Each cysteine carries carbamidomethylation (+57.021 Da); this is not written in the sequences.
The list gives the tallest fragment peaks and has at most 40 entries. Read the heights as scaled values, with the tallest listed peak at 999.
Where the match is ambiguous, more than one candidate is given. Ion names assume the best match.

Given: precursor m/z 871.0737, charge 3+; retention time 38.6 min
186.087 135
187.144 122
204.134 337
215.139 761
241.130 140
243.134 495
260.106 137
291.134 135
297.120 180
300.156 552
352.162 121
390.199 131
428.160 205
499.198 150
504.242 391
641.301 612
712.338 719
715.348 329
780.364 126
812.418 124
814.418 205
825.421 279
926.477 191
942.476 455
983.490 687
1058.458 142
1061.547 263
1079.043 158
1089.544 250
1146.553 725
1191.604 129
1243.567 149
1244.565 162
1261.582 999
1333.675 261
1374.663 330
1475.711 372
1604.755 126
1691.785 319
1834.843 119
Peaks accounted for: 204.134 = y2 +GK | 390.199 = y4 +AD | 504.242 = y5 +N | 641.301 = y6 +H | 712.338 = y7 +A | 825.421 = y8 +I | 926.477 = y9 +T | 983.490 = y10 +G | 1146.553 = y11 +Y | 1261.582 = y12 +D | 1374.663 = y13 +I | 1475.711 = y14 +T | 1604.755 = y15 +E | 1691.785 = y16 +S | 1834.843 = y17 +E(me) | 243.134 = b2 +IE | 300.156 = b3 +G | 1243.567 = y12-H2O | 1244.565 = y12-NH3 | 215.139 = a2 | 186.087 = internal-NA | 260.106 = internal-AGM | 291.134 = internal-FE(me)
Match: IEGAGMAFE(me)SETIDYGTIAHNADGK, probable, 85%
Formula: C112H171N29O41S
Mass error: +3.2 ppm
Matched intensity: 73%
Cleavages seen: 17 of 24
Protein match: DUF1573 domain-containing protein (Fjoh_1722, A5FJ62)
Species: Flavobacterium johnsoniae
Residues whose order the peaks leave open: I1-E2, A4-F8, A22-D23, G24-K25

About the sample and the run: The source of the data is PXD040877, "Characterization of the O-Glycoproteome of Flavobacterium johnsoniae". The sample was taken from Flavobacterium johnsoniae UW101. Recorded for this sample: strain: UW101; extract: SDS-PAGE gel bands, trypsin digest. Proteins were subjected to digestion with trypsin. Data were collected on Orbitrap Fusion Lumos.